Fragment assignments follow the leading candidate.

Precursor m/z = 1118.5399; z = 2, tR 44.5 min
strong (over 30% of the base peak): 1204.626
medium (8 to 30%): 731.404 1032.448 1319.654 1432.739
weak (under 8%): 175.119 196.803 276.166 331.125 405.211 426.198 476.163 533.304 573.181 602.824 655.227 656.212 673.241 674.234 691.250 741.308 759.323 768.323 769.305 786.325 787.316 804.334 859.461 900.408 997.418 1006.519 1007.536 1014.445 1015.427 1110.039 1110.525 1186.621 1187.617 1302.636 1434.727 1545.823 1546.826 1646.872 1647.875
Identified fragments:
- y(1)+, 175.119
- y(2)+, 276.166
- y(3)+, 405.211
- y(4)+, 533.304
- y(6)+, 731.404
- y(7)+, 859.461
- y(8)+, 1006.519
- y(10)+, 1204.626
- y(10)++, 602.824
- y(11)+, 1319.654
- y(12)+, 1432.739
- y(13)+, 1545.823
- y(14)+, 1646.872
- b(5)+, 476.163
- b(7)+, 691.250
- b(8)+, 804.334
- b(10)+, 1032.448
- y(10)-H2O+, 1186.621
- y(11)-NH3+, 1302.636
- b(6)-NH3+, 573.181
- b(7)-H2O+, 673.241
- b(8)-H2O+, 786.325
- b(8)-NH3+, 787.316
- b(10)-H2O+, 1014.445
- b(10)-NH3+, 1015.427
- int DNT, 331.125
- y(13)+ isotope, 1546.826
- y(14)+ isotope, 1647.875
Putative IDs: {"ASSDDNTILDPTFQPTKETR": "confident"}
PTMs: none; Molecular formula: C94H150N26O37; Monoisotopic mass: 2235.0655 Da; Precursor error: -0.1 ppm; Intensity explained: 86%; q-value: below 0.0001; From protein: 26S proteasome regulatory subunit RPN2 (SMACR_08623, A0A8S8ZDR2); Residues: 163-182; Protein's organism: Sordaria macrospora

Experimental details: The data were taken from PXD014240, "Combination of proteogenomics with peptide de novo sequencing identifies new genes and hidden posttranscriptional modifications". Organism: Sordaria macrospora. The sample: strain: R19027 (wild type); genotype: wild type; genome: PRJNA391581; material: mycelium; time: 7 days; medium: BMM liquid medium; method: trypsin digestion, pH 8. Enzyme: trypsin.